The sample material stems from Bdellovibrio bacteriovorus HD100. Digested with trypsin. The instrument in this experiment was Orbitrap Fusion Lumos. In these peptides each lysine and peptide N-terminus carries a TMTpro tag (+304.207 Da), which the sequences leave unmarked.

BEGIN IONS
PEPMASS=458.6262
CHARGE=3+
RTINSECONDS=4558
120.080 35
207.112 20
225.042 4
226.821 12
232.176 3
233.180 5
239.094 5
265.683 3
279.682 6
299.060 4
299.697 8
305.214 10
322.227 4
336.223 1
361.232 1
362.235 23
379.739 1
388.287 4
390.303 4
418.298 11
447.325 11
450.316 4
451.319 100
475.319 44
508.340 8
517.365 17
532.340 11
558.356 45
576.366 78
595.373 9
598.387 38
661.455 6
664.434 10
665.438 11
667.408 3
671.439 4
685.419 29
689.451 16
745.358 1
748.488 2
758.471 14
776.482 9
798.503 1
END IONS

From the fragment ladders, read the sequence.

The neutral mass is 1372.857 Da for the 3+ precursor at m/z 458.6262.

y-ion ladder, read starting at the C-terminus, from H2O plus a proton (19.018):
y1 451.319: +432.301 = K(+304.21)
y2 598.387: +147.068 = F
y3 685.419: +87.032 = S
y4 798.503: +113.084 = L/I
Difference between MH+ and the last y ion: 575.36 = an unresolved gap

b ladder from the N-terminus, baseline proton = 1.007:
b1 362.235: +361.228 = G with the terminal +304.21
b2 475.319: +113.084 = L/I
b3 576.366: +101.047 = T
b4 689.451: +113.085 = L/I
b5 776.482: +87.031 = S
Final b -> MH+ less water: 579.37 = a gap that may be F + K(+304.21) (this step gives no order)

Match = GLTLSFK, mass (calc.) = 1372.858 Da. The steps do not tell L from I, so the letters chosen there are not shown by the ladders.

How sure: 0.99
Ions assigned: y1 at 451.319 | b3 at 576.366 | b3-H2O at 558.356 | b2 at 475.319 | y2 at 598.387 | immonium F at 120.080 | y3 at 685.419 | b1 at 362.235 | b4 at 689.451 | b5-H2O at 758.471 | a2 at 447.325 | whole tag at 305.214 | b5 at 776.482 | y2^2 at 299.697 | a4 at 661.455 | b4-H2O at 671.439 | y3-H2O at 667.408 | a5 at 748.488 | y4 at 798.503